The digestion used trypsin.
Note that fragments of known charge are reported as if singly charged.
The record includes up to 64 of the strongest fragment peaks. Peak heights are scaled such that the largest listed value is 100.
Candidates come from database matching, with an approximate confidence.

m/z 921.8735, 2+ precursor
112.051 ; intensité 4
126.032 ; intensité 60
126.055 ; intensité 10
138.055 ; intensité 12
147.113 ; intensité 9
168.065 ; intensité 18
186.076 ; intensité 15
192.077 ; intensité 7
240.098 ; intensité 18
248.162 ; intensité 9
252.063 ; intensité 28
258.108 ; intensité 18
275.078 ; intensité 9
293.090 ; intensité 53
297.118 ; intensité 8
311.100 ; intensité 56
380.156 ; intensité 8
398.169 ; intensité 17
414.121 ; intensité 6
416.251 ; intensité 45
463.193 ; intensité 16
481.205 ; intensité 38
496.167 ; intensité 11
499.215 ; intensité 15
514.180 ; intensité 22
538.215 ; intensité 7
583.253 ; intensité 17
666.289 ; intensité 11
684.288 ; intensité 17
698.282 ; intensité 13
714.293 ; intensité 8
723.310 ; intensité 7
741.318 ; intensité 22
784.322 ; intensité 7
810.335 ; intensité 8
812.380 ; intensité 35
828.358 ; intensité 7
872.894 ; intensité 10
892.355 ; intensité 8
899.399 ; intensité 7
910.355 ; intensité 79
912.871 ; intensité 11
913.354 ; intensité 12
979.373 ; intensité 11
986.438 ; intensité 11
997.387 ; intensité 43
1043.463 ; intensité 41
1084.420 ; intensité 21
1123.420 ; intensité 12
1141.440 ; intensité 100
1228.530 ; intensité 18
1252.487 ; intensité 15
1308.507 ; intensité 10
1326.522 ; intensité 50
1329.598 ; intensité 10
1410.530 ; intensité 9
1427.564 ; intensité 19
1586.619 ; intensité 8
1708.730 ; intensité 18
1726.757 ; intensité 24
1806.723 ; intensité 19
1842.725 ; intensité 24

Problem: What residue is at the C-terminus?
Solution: K (lysine).

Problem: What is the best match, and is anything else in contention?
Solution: EQGTTGQGSSPDDS(ph)PATK, probability 99%

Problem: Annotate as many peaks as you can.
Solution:
y1: 147.113
b2-18: 240.098
y2: 248.162
b2: 258.108
b3-18: 297.118
b4-18: 398.169
y4: 416.251
y5: 583.253
b7-18: 684.288
y6: 698.282
y14^2: 714.293
b8-18: 741.318
y16-18^2: 784.322
y8-98: 812.380
b9-18: 828.358
parent-98^2: 872.894
y8-18: 892.355
y8: 910.355
parent-18^2: 912.871
parent-17^2: 913.354
y9-18: 979.373
y10-98: 986.438
y9: 997.387
y11-98: 1043.463
y10: 1084.420
y11-18: 1123.420
y11: 1141.440
y12-17: 1252.487
y13-18: 1308.507
y13: 1326.522
y14-98: 1329.598
y14-17: 1410.530
y14: 1427.564
parent: 1842.725

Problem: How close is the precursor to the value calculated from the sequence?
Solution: The calculated m/z comes out at 921.8731, for an error of +0.4 ppm.